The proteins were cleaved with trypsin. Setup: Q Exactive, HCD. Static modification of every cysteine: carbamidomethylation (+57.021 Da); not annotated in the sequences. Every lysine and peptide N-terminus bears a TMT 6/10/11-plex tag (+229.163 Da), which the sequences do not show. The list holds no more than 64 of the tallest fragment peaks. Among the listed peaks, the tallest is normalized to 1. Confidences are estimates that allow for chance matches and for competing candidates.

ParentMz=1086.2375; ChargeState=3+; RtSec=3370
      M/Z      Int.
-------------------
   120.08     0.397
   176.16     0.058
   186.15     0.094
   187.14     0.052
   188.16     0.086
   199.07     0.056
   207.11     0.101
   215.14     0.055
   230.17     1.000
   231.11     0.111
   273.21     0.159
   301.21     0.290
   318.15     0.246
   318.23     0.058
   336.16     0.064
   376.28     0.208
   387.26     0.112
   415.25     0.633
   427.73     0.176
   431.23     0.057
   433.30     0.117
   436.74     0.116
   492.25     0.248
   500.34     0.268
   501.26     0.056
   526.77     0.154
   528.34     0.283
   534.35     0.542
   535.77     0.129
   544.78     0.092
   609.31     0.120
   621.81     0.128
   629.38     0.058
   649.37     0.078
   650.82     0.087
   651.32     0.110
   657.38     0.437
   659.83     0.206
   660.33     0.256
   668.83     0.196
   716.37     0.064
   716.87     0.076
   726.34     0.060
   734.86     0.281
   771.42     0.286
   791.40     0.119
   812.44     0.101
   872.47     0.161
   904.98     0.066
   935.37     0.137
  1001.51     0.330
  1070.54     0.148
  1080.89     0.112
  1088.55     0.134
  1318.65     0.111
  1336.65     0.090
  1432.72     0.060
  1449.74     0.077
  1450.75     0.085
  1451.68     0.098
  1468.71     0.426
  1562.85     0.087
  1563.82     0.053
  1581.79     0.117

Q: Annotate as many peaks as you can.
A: 376.28 y1 | 433.30 y2 | 534.35 y3 | 649.37 y4 | 812.44 y5 | 621.81 y8++ | 1468.71 y10 | 734.86 y10++ | 1581.79 y11 | 791.40 y11++ | 301.21 b1 | 415.25 b2 | 528.34 b3 | 657.38 b4 | 771.42 b5 | 872.47 b6 | 1001.51 b7 | 1088.55 b8 | 1336.65 b10 | 1449.74 b11 | 1451.68 y10-NH3 | 726.34 y10-NH3++ | 1070.54 b8-H2O | 1318.65 b10-H2O | 1432.72 b11-NH3 | 273.21 a1 | 387.26 a2 | 500.34 a3 | 629.38 a4 | 187.14 internal TL-CO | 215.14 internal TL | 318.15 internal SFT-H2O | 336.16 internal SFT | 120.08 immonium F | 230.17 intact tag | 1450.75 b11 isotope

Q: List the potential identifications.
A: {"ANIENTESFTLLIIPECNRYDTGK": 0.99}

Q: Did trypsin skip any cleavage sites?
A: Count: 1. Location: after R19.

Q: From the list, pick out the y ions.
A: y1, y2, y3, y4, y5, y8, y10 and y11.

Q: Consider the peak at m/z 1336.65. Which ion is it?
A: m/z 1336.65, ion b10, the first 10 residues (ANIENTESFT), charge 1+.

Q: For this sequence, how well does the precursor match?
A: Using the theoretical m/z of 1086.2357, one obtains an error of +1.7 ppm.